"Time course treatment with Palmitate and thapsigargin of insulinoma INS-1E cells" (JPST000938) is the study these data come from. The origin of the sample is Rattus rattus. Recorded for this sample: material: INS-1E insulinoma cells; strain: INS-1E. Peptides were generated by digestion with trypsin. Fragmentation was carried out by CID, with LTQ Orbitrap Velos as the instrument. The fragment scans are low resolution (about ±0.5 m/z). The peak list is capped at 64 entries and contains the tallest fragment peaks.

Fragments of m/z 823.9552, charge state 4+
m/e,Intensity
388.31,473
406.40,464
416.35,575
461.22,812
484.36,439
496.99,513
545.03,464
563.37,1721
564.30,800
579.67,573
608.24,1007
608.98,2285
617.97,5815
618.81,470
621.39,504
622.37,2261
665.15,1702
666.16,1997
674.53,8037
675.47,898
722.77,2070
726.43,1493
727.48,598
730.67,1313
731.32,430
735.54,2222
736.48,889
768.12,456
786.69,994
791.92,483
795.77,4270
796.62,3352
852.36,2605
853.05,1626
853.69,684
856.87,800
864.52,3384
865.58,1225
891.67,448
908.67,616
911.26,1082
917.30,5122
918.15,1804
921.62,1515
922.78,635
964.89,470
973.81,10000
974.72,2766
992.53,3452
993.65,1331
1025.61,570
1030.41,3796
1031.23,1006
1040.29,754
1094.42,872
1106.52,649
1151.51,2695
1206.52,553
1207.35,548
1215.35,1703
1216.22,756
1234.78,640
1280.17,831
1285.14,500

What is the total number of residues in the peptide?
23 residues.

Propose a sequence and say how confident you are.
(itraq8)-TSEIEGANQLLELFDLGK(itraq8)YFIQR
Probability correct: 99%

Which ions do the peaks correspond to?
416.35 y3; 563.37 y4; 726.43 y5; 665.15 y8(2+); 917.30 y12(2+); 973.81 y13(2+); 1030.41 y14(2+); 1094.42 y15(2+); 1151.51 y16(2+); 1215.35 y18(2+); 1280.17 y19(2+); 406.40 b1; 622.37 b3; 735.54 b4; 864.52 b5; 921.62 b6; 992.53 b7; 1106.52 b8; 1234.78 b9; 617.97 b9(2+); 674.53 b10(2+); 795.77 b12(2+); 786.69 b12-H2O(2+); 852.36 b13(2+) or y11(2+); 564.30 y4+i; 727.48 y5+i; 736.48 b4+i; 865.58 b5+i; 922.78 b6+i; 993.65 b7+i